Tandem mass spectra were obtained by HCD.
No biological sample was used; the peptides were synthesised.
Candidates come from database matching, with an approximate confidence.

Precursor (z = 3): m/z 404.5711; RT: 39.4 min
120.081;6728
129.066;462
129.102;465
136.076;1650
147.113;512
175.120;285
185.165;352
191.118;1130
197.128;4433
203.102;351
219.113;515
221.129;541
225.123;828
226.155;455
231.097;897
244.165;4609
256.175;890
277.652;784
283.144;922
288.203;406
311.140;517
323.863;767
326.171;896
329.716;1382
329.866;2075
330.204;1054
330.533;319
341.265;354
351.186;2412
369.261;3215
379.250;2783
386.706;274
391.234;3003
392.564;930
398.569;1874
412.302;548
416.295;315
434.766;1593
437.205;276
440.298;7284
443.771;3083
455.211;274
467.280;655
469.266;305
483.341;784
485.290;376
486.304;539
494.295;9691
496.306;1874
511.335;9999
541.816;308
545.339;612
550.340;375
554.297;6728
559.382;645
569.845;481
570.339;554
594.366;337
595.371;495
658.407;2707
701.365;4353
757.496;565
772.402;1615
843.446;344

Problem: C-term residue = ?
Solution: Lysine, written K.

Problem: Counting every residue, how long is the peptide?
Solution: 10 amino acid residues.

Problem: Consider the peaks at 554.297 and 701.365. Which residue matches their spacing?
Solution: The two peaks differ by 147.068; this matches phenylalanine (F), residue mass 147.068.

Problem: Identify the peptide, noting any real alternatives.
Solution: RVIAAFYFPK
Estimated confidence: very strong

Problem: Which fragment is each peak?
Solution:
ion	m/z
b2-NH3++	120.081
y1-H2O	129.102
immonium Y	136.076
y1	147.113
int(AF-CO)	191.118
int(AF)	219.113
y2-H2O	226.155
y2	244.165
b2	256.175
y4++	277.652
int(FY-CO)	283.144
int(FY)	311.140
a3	341.265
y5++	351.186
b3	369.261
y6++	386.706
y3	391.234
prec-H2O+++	398.569
a4	412.302
b4	440.298
a5	483.341
b5	511.335
y4	554.297
b6	658.407
y5	701.365
y6	772.402
y7	843.446

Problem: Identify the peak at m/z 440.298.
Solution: The ion at m/z 440.298 is b4, corresponding to the first 4 residues (RVIA), charge 1+.

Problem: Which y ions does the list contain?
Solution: y1, y2, y3, y4, y5, y6 and y7.